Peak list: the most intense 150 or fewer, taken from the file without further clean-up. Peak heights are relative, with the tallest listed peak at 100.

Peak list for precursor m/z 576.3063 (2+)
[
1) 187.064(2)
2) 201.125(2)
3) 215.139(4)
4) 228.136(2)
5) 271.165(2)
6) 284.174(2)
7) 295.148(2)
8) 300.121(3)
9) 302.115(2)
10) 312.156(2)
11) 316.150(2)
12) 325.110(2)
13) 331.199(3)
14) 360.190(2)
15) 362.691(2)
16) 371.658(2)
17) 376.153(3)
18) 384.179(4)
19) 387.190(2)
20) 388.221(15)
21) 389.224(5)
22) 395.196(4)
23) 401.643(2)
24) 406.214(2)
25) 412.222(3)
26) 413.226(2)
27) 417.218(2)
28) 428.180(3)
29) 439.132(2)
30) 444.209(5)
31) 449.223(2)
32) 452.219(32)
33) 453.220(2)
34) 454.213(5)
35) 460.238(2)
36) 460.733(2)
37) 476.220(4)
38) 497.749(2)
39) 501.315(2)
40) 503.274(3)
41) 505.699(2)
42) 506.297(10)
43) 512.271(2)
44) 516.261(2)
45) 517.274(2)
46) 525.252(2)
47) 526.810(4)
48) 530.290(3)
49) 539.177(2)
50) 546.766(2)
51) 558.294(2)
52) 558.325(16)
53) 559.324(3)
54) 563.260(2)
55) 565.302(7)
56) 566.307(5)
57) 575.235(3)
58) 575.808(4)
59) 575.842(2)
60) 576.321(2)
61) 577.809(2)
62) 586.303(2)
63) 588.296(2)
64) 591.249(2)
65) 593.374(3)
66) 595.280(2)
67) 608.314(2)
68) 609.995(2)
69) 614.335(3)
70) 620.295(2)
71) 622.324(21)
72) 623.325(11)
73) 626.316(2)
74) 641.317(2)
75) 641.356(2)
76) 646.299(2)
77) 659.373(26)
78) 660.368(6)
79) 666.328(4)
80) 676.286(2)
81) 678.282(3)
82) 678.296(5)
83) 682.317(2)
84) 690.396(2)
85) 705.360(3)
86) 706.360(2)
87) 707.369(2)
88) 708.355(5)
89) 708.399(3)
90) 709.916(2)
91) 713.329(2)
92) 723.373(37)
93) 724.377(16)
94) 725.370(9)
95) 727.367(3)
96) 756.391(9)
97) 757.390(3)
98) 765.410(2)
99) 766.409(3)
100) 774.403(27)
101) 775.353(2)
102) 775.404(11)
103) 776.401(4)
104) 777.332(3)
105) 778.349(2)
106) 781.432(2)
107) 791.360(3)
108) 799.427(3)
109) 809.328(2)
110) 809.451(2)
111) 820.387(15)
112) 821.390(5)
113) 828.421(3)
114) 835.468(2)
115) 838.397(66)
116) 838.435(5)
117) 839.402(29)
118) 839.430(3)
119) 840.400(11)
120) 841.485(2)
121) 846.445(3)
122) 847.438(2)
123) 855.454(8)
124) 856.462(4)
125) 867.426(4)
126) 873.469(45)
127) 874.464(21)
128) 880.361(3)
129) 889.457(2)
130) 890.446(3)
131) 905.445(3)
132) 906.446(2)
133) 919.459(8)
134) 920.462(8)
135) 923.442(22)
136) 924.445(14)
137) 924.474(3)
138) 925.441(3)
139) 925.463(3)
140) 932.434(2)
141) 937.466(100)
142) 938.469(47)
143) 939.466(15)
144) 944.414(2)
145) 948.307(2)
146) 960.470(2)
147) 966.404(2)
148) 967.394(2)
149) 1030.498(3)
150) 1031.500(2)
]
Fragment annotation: y_3 +M[+15.9949]TK = 395.196; y_4 +G = 452.219; y_5 +I = 565.302; y_6 +G = 622.324; y_7 +T = 723.373; y_8 +D = 838.397; y_9 +V = 937.466; b_2 +TI = 215.139; y_3-CH4SO = 331.199; y_4-CH4SO = 388.221; y_6-CH4SO = 558.325; y_7-CH4SO = 659.373; y_7-H2O = 705.360; y_8-CH4SO = 774.403; y_8-H2O = 820.387; y_9-CH4SO = 873.469; y_9-H2O = 919.459; b_5-H2O = 512.271; int. GIG = 228.136; int. VDT = 316.150; int. DTGI = 387.190; y_4-CH4SO isotope = 389.224; y_4 isotope = 453.220; y_6-CH4SO isotope = 559.324; y_5 isotope = 566.307; y_6 isotope = 623.325; y_7-H2O isotope = 706.360; y_7-H2O 2nd isotope = 707.369; y_7 isotope = 724.377; y_8-CH4SO isotope = 775.404; y_8-CH4SO 2nd isotope = 776.401; y_8-H2O isotope = 821.390; y_8 isotope = 839.402; y_8 2nd isotope = 840.400; y_9-H2O isotope = 920.462; y_9 isotope = 938.469; y_9 2nd isotope = 939.466
Assignment: TIVDTGIGM[+15.9949]TK
Confidence in the match: 50%
Close rivals: TLVDTGIGM[+15.9949]TK (confidence 50%)
The sequence fits with Ile and with Leu.
Neutral mass: 1150.598 Da

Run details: Taxonomy: Homo sapiens. Conditions of this sample: material: cerebral cortex; clinical group: Alzheimer disease; extract: sarkosyl-insoluble fraction. Enzyme: trypsin. The instrument used was timsTOF Pro.